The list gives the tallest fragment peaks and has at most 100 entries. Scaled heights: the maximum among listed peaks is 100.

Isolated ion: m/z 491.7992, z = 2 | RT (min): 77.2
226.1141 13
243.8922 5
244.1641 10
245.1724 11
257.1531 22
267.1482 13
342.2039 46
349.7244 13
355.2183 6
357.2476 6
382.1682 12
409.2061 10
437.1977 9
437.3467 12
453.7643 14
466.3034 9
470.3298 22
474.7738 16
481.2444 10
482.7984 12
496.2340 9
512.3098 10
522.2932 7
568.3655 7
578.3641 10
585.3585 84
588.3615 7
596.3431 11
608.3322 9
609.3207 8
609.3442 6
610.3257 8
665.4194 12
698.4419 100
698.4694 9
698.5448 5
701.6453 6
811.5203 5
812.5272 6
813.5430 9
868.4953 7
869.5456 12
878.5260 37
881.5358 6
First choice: NGLLDLLPK
Chance of being right: 99%
Formula: C45H79N11O13
Calculated mass: 981.5859 Da
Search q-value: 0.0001
Precursor neutral mass: 981.584 Da
Peak annotations: 244.16: y2, 349.72: y6++, 357.25: y3, 470.33: y4, 496.23: b5-NH3, 585.36: y5, 608.33: b6-H2O, 609.32: b6-NH3, 698.44: y6, 811.52: y7

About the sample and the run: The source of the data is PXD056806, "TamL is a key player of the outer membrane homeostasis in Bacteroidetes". The sample derives from Flavobacterium johnsoniae. Sample details: medium: CYE medium. The digest was prepared with trypsin. Instrument of acquisition: timsTOF Pro.